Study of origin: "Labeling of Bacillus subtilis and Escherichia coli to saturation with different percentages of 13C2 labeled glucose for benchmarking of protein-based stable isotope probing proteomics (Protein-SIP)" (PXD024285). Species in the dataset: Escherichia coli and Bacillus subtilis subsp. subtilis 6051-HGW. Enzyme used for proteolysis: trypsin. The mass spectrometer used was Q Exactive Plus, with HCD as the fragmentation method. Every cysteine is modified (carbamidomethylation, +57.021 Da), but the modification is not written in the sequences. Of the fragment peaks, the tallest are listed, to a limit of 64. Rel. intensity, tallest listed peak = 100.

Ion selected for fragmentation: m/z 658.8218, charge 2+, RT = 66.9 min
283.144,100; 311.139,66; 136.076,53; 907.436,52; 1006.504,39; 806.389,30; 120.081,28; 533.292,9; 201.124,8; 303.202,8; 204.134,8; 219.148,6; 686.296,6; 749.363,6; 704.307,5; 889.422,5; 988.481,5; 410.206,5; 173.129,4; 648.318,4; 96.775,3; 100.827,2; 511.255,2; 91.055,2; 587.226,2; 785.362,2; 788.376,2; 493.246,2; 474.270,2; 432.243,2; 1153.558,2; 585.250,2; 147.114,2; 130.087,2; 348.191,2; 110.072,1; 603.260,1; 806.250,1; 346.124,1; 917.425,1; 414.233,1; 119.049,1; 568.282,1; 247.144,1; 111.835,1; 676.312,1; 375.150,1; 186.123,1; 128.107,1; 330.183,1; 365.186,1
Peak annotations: 120.081 immonium F, 130.087 y1-NH3, 136.076 immonium Y, 147.114 y1, 173.129 int. VT-CO, 186.123 y2-H2O, 201.124 int. VT, 204.134 y2, 219.148 int. FV-CO, 247.144 int. FV, 283.144 a2, 303.202 y3, 311.139 b2, 330.183 int. FVT-H2O, 346.124 int. DTE, 348.191 int. FVT, 375.150 int. TGTD, 410.206 b3, 414.233 y4-H2O, 432.243 y4, 493.246 b4-H2O, 511.255 b4, 533.292 y5, 648.318 y6, 749.363 y7, 788.376 y8-H2O, 806.389 y8, 889.422 y9-H2O, 907.436 y9, 1006.504 y10
Proposed sequence: YFVTGTDTEVGK
Est. probability: 0.99
Other contenders: none close
Modified residues: none; Chemical formula: C59H89N13O21; Share of listed intensity explained: 91%; Backbone bonds with an ion: 10 of 11; Source protein: ATP-dependent dethiobiotin synthetase BioD 1 (bioD1, Q8X821); Taxon: Escherichia coli; Observed mass: 1315.629 Da